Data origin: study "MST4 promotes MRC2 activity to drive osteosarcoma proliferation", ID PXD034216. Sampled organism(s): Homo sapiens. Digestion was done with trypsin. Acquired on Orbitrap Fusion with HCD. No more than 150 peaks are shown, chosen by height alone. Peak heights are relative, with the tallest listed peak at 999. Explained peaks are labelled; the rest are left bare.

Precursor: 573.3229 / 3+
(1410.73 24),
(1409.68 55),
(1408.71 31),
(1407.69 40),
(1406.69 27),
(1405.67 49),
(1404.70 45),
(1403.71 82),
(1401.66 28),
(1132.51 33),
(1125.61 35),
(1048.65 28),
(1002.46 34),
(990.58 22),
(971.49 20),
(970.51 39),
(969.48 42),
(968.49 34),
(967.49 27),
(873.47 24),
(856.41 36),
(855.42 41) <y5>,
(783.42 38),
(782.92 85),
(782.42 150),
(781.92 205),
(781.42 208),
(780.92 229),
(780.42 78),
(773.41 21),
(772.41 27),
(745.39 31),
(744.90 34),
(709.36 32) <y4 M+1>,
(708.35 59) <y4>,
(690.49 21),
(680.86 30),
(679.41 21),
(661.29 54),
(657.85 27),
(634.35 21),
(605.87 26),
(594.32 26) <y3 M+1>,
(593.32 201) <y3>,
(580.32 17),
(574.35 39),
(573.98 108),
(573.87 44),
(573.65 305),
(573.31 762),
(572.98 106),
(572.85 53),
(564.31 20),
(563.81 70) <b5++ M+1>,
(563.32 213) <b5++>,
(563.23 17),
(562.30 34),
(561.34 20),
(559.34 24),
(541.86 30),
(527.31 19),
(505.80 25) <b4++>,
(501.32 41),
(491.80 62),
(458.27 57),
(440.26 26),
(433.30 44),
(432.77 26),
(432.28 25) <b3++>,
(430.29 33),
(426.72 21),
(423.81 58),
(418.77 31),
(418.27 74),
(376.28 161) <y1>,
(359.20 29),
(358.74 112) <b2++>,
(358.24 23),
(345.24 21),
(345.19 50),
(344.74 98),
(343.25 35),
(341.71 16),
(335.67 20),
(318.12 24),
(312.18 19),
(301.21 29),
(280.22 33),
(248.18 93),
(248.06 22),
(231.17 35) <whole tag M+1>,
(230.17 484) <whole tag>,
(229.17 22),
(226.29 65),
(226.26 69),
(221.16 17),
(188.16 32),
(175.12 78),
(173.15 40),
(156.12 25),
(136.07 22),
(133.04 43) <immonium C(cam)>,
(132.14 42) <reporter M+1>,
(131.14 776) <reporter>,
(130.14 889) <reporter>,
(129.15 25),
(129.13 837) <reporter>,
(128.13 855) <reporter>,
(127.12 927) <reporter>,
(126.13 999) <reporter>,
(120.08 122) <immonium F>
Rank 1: (tmt)-K(tmt)EFFDGC(cam)K(tmt)
Assignment confidence: 95%
Mods: a TMT 6/10/11-plex tag on the N-terminus, a TMT 6/10/11-plex tag on K1, carbamidomethylation on C7 and a TMT 6/10/11-plex tag on K8; Molecular formula: C70[13C]12H127N14[15N]3O20S; Explained intensity: 58%; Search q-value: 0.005; From protein: DCN1-like protein 3 (DCUN1D3, Q8IWE4); Position in protein: 145-152; Neutral mass: 1716.947 Da